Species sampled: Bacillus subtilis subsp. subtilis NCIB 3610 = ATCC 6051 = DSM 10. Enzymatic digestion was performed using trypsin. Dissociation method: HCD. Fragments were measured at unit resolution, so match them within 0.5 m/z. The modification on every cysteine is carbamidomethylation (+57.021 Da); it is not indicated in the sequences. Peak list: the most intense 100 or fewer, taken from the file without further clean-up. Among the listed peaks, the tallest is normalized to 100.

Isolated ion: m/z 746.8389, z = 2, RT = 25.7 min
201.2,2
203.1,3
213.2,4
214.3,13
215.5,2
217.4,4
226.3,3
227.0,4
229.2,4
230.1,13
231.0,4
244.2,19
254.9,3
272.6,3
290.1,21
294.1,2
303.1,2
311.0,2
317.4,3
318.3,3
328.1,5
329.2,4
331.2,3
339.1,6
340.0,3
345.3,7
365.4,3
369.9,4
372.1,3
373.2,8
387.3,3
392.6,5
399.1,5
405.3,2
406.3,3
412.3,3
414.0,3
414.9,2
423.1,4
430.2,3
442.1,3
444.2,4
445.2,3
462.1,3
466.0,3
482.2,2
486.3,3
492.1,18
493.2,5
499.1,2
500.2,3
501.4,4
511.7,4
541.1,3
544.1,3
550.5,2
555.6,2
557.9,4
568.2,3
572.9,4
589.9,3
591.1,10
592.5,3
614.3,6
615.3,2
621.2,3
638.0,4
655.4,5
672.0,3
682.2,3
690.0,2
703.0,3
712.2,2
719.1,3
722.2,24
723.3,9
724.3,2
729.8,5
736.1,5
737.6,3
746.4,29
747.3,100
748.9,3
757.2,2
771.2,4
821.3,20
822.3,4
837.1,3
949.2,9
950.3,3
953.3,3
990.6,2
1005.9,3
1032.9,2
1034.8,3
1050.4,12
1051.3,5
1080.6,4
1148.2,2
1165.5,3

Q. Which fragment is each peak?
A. y_2+ +DR at 290.1, y_4+ +SD at 492.1, y_5+ +V at 591.1, y_6+ +M at 722.2, y_7+ +V at 821.3, y_8+ +Q at 949.2, y_9+ +T at 1050.4, y_10+ +D at 1165.5, b_3+ +NVN at 328.1, b_5+ +DT at 544.1, b_7+ +QV at 771.2, b_3-NH3+ at 311.0, y_4+ isotope at 493.2, y_6+ isotope at 723.3, y_7+ isotope at 822.3, y_8+ isotope at 950.3, y_9+ isotope at 1051.3

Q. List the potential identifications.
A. NVNDTQVMVSDDR (prob. 0.99)

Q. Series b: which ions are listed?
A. b3, b5 and b7.

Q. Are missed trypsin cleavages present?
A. There are none.

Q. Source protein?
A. Sporulation cortex protein CoxA (coxA, P94446), residues 136 to 148.

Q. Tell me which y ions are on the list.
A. y2, y4, y5, y6, y7, y8, y9 and y10.